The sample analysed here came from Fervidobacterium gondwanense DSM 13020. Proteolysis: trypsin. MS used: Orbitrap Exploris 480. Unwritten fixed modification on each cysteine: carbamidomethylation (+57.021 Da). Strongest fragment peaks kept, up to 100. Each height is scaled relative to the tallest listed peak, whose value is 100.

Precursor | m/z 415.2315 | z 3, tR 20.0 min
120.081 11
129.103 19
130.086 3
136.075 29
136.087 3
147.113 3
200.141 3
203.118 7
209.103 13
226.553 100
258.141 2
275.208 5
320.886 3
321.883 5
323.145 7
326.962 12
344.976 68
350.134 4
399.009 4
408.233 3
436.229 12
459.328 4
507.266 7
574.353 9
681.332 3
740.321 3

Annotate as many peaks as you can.
| m/z | ion |
|---|---|
| 147.113 | y1 |
| 275.208 | y2 |
| 459.328 | y4 |
| 574.353 | y5 |
| 209.103 | b2 |
| 323.145 | b3 |
| 436.229 | b4 |
| 507.266 | b5 |
| 129.103 | y1-18 |
| 130.086 | y1-17 |
| 408.233 | a4 |
| 350.134 | int(AYD) |
| 136.075 | immonium Y |

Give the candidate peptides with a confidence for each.
AHNLAYDAIKK, very strong

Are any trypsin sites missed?
1 found, after K10.